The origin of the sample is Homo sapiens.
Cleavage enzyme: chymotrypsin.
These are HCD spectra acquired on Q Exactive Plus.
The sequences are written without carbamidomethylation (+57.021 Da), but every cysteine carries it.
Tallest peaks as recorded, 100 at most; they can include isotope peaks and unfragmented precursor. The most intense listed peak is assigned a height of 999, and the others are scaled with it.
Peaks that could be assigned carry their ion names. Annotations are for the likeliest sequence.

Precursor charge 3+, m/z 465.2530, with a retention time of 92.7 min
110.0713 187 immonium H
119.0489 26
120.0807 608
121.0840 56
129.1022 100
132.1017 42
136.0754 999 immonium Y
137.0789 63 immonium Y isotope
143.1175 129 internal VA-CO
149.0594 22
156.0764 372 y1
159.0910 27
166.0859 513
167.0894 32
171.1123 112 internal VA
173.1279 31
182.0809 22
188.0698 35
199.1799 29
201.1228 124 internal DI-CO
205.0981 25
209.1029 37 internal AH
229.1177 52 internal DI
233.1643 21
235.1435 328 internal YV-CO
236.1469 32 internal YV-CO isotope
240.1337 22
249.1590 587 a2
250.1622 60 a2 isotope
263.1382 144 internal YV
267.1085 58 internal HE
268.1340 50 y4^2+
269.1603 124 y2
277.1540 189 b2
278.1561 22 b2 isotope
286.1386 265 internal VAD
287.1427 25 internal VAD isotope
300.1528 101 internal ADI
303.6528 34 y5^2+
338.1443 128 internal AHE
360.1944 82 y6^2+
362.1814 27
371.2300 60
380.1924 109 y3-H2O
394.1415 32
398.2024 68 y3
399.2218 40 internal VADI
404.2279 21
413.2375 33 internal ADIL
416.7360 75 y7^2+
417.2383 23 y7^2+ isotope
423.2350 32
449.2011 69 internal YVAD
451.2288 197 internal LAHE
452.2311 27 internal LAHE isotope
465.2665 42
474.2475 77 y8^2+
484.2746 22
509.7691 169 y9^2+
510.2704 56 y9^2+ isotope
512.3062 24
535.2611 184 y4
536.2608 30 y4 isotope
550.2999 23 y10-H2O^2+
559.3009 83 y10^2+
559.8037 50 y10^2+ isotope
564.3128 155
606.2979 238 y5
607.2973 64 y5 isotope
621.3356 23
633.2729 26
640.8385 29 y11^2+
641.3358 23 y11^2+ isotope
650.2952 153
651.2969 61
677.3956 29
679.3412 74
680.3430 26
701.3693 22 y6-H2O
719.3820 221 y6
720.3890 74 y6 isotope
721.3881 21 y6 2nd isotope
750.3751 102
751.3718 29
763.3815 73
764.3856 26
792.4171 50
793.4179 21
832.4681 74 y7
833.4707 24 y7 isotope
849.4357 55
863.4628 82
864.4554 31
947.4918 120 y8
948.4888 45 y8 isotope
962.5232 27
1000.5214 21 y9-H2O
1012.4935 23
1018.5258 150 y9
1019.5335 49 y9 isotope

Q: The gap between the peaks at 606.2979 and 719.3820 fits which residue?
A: With a residue mass of 113.0841, leucine or isoleucine (L/I) matches the gap of 113.0841.

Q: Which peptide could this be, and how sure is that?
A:
  IYVADILAHEIH (very strong, 99%)

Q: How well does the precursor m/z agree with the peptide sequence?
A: The error is -2.1 ppm relative to the theoretical m/z of 465.2540.

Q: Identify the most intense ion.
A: The peak at m/z 136.0754 comes from immonium Y, that is, the immonium ion of tyrosine.

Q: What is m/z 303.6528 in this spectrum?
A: m/z 303.6528 is due to y5^2+, that is, the last 5 residues (AHEIH), charge 2+.